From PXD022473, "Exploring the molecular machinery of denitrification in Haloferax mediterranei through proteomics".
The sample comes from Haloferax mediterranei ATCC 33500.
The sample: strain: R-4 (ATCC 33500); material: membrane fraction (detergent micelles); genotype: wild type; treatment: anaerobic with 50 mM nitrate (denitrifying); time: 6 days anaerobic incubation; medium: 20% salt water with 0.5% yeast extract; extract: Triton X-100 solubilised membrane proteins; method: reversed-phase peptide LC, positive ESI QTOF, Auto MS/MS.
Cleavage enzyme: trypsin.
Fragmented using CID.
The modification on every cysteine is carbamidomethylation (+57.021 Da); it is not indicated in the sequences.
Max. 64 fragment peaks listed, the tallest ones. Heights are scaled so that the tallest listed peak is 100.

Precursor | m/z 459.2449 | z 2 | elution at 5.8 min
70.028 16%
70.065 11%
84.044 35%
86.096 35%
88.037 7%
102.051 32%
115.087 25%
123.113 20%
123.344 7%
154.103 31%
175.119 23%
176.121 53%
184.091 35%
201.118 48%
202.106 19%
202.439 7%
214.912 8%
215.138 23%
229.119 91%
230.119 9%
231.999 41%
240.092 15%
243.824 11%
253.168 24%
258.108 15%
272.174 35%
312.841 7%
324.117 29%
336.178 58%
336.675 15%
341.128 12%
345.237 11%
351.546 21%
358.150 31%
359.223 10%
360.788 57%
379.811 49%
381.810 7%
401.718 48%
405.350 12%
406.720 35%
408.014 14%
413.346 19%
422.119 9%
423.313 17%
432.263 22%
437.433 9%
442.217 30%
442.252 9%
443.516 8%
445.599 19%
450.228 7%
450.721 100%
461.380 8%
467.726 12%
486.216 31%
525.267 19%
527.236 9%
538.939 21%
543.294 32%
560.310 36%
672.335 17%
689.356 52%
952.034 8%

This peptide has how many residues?
Residue count: 7.

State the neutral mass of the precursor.
916.475 Da, the result of (m/z minus 1.00728) times 2.

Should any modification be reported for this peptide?
None.

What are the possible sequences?
DLEQEKR, fairly high

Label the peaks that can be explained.
84.044 -> imm(E-H2O), 86.096 -> imm(L/I), 175.119 -> y1, 229.119 -> b2, 336.178 -> y5-H2O²⁺, 336.675 -> y5-NH3²⁺, 401.718 -> y6²⁺, 432.263 -> y3, 450.228 -> p-H2O²⁺, 450.721 -> p-NH3²⁺, 486.216 -> b4, 543.294 -> y4-NH3, 560.310 -> y4, 672.335 -> y5-NH3, 689.356 -> y5

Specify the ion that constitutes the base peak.
The signal at m/z 450.721 is annotated p-NH3²⁺: the whole peptide after loss of ammonia.

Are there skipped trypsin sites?
Yes; the enzyme missed 1, after K6.

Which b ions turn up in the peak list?
b2 and b4.